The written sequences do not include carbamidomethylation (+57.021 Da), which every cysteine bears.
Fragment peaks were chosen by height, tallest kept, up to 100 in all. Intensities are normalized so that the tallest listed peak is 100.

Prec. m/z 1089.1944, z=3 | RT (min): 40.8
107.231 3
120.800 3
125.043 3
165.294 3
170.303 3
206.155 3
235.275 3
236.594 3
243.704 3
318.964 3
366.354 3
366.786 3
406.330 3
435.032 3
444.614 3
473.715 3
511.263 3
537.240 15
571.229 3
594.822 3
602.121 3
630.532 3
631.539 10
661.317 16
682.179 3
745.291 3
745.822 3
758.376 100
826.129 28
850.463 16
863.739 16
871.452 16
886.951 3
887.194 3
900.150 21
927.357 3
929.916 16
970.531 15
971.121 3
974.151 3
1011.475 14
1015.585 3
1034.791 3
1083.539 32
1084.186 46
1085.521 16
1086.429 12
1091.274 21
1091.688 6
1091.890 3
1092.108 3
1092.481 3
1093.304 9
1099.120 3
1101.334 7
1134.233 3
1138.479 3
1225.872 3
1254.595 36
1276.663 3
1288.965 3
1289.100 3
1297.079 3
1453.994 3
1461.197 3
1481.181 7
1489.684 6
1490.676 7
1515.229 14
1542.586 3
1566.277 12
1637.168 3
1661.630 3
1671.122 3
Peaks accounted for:
ion	m/z
y6	661.317
y7	758.376
y8	871.452
y9	970.531
b23^2	1254.595
b28^2	1489.684
b6-H2O	537.240
b28-NH3^2	1481.181
parent-NH3^3	1083.539
Peptide: HTGTASTSTLLSYHDSPTYQFVIPNGSDIR, 60%

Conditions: Source organism: Mycobacterium phage Bxb1. Highly purified mycobacteriophage Bxb1 particles were digested to identify the proteins associated with the phage particle. A single run of purified phage particles was analysed. Sample details: material: purified phage particles; extract: SDS lysate, S-trap tryptic digest. Digestion enzyme: trypsin. Spectra were acquired on timsTOF Pro 2.